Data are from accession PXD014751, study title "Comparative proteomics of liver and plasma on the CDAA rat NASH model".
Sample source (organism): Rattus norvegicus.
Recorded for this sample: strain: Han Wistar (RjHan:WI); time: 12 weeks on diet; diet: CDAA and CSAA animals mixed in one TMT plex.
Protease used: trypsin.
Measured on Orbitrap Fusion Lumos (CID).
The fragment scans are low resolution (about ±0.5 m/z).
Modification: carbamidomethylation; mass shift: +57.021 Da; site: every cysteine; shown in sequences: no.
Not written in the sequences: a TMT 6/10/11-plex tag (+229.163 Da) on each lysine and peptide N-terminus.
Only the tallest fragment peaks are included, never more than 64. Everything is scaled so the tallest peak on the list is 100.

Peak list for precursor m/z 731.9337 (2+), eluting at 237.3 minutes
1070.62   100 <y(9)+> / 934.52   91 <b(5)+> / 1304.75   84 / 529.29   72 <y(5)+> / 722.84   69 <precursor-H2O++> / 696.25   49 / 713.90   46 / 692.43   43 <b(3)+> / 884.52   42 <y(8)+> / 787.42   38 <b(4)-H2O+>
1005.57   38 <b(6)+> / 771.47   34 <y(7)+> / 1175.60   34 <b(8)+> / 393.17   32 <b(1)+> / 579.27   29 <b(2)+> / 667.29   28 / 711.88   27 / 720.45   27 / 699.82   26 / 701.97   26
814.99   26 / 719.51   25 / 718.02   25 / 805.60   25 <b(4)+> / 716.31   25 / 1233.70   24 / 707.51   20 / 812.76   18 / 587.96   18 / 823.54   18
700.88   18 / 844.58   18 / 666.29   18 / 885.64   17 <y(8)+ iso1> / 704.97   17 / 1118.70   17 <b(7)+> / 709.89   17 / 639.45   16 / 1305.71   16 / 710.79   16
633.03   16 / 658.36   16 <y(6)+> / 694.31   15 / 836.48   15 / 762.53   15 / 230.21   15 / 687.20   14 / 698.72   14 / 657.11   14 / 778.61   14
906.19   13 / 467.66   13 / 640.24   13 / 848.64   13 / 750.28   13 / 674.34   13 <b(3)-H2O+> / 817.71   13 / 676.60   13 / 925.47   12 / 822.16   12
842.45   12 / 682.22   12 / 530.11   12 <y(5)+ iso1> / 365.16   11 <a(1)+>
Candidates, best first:
1. YWIIEALGIR: near certain
Molecular formula: C68[13C]4H112N15[15N]O16 | Calculated mass: 1461.8547 Da | Precursor error: -1.2 ppm | Explained intensity: 44% | Cleavages seen: 8 of 9 | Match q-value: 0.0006 | Neutral mass: 1461.853 Da | Specificity: one end was not made by the enzyme | Order not shown by the fragments: I9-R10